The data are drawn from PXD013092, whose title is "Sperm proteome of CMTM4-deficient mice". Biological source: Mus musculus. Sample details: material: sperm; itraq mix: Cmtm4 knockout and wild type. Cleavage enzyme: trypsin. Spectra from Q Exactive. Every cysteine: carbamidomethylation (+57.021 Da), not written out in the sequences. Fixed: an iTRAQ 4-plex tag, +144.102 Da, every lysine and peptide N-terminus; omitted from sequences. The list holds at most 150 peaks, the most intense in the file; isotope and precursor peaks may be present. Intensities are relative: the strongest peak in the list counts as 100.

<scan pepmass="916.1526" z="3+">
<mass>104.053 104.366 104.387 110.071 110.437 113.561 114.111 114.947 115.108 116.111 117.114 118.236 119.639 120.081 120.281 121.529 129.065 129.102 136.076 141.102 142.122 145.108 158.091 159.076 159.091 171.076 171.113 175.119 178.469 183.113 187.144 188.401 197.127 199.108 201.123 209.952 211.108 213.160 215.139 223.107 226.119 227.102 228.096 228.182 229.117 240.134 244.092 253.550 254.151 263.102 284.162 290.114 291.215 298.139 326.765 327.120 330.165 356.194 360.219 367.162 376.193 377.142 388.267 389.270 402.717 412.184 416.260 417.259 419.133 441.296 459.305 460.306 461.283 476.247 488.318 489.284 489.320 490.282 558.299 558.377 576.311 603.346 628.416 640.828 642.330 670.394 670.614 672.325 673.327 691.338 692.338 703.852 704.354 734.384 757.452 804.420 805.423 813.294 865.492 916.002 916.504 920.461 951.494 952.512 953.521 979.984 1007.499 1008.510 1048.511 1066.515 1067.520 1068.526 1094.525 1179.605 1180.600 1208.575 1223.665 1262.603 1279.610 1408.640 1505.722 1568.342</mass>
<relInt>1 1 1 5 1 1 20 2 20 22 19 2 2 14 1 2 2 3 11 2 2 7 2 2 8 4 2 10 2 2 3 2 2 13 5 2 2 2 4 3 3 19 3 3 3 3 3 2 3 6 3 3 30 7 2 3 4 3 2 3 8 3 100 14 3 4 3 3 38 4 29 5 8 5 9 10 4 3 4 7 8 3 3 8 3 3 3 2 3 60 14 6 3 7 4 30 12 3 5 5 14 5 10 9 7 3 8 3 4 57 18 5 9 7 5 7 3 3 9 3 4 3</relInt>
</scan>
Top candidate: SSGLSDLFDLTSGVGTLSGSYVAPK
Match confidence: almost certain, 99%
Modifications: only the fixed ones
Molecular formula: C116[13C]6H196N28[15N]2O41
Calculated monoisotopic mass: 2745.4316 Da
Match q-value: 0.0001
Observed mass: 2745.436 Da
Interpreted peaks: 114.111 reporter, 115.108 reporter, 116.111 reporter, 117.114 reporter, 120.081 Imm-F, 136.076 Imm-Y, 145.108 intact tag, 159.076 internal GT, 171.113 internal GL, 183.113 internal LS-H2O, 187.144 internal LT-CO, 197.127 internal LT-H2O, 201.123 internal LS, 215.139 internal LT, 229.117 internal DL, 263.102 internal FD, 291.215 y1+, 330.165 internal DLT, 376.193 b3+, 388.267 y2+, 389.270 y2+ iso1, 441.296 y3-H2O+, 459.305 y3+, 460.306 y3+ iso1, 461.283 a4+, 489.284 b4+, 558.299 b5-H2O+, 558.377 y4+, 576.311 b5+, 603.346 y11-H2O++, 673.327 b6-H2O+, 691.338 b6+, 692.338 b6+ iso1, 804.420 b7+, 805.423 b7+ iso1, 865.492 y7+, 951.494 b8+, 952.512 y8+, 953.521 y8+ iso1, 1048.511 b9-H2O+, 1066.515 b9+, 1067.520 b9+ iso1, 1068.526 b9+ iso2, 1179.605 b10+, 1180.600 b10+ iso1, 1223.665 y11+